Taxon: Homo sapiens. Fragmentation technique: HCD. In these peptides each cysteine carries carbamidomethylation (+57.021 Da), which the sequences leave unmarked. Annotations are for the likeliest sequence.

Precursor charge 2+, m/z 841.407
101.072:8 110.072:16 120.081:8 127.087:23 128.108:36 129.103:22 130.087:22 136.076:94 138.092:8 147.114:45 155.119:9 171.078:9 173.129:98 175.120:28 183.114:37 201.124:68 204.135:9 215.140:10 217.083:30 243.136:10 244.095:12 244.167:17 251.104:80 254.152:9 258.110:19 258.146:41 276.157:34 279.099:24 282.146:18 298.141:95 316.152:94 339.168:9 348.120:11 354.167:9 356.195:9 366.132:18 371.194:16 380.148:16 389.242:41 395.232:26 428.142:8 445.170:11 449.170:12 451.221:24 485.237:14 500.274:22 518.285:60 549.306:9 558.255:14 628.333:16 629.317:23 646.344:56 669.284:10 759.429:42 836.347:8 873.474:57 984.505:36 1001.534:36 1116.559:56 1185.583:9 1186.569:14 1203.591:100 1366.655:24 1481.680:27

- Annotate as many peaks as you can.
  1203.591 is y10, 173.129 is a2, 298.141 is b3-H2O, 136.076 is Y immonium, 316.152 is b3, 251.104 is int YS, 201.124 is b2, 518.285 is y4, 873.474 is y7, 646.344 is y5, 1116.559 is y9, 147.114 is y1, 759.429 is y6, 258.146 is y2-H2O, 389.242 is y3, 183.114 is b2-H2O, 984.505 is y8-NH3, 1001.534 is y8, 276.157 is y2, 217.083 is int TD, 1481.680 is y12, 1366.655 is y11, 279.099 is int DY, 629.317 is y5-NH3, 130.087 is y1-NH3, 500.274 is y4-H2O, 129.103 is y1-H2O, 258.110 is int QE, 366.132 is int DYS, 380.148 is int TDY, 371.194 is int LQE, 628.333 is y5-H2O, 1186.569 is y10-NH3, 485.237 is int NLQE, 244.095 is int DQ, 445.170 is int SDQN, 348.120 is int DYS-H2O, 243.136 is int EL, 215.140 is int EL-CO, 1185.583 is y10-H2O, 356.195 is int QNL, 101.072 is Q immonium

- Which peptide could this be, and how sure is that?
  VTDYSDQNLQELEK
Match confidence: secure, 99%

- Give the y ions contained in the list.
  y1, y2, y3, y4, y5, y6, y7, y8, y9, y10, y11 and y12.